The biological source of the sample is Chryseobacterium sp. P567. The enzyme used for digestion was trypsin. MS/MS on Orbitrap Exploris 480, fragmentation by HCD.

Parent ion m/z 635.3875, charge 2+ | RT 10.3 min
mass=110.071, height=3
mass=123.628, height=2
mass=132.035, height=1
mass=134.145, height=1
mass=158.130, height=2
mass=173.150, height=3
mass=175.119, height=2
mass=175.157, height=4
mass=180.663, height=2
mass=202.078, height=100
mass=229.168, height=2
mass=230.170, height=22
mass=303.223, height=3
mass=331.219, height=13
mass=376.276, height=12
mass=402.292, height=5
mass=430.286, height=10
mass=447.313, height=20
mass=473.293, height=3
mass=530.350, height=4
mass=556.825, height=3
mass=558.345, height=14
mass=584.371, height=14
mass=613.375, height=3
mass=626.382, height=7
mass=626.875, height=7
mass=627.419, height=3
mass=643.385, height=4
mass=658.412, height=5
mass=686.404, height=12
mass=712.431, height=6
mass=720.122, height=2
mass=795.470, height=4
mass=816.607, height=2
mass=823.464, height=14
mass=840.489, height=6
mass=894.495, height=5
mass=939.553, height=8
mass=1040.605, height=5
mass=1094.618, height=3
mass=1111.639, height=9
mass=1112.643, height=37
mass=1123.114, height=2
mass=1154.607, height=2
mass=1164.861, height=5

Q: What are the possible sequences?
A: [TMT6plex]-TVQQHAK[TMT6plex] [0.99]

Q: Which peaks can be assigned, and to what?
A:
immonium H: 110.071
cleaved tag: 230.170
a1: 303.223
b1: 331.219
y1: 376.276
a2: 402.292
b2: 430.286
y2: 447.313
a3: 530.350
b3: 558.345
y3: 584.371
precursor-H2O^2+: 626.382
precursor-NH3^2+: 626.875
a4: 658.412
b4: 686.404
y4: 712.431
a5: 795.470
b5: 823.464
y5: 840.489
b6: 894.495
y6: 939.553

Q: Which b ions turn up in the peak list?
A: b1, b2, b3, b4, b5 and b6.

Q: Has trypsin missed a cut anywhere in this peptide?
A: Missed cleavages: none.

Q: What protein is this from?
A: Ribulose-phosphate 3-epimerase (rpe, A0A1Z3VZC5, Chryseobacterium indologenes), residues 55 to 61; number of other genes with the same peptide: 1.

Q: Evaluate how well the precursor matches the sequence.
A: The calculated m/z comes out at 635.3876, for an error of -0.2 ppm.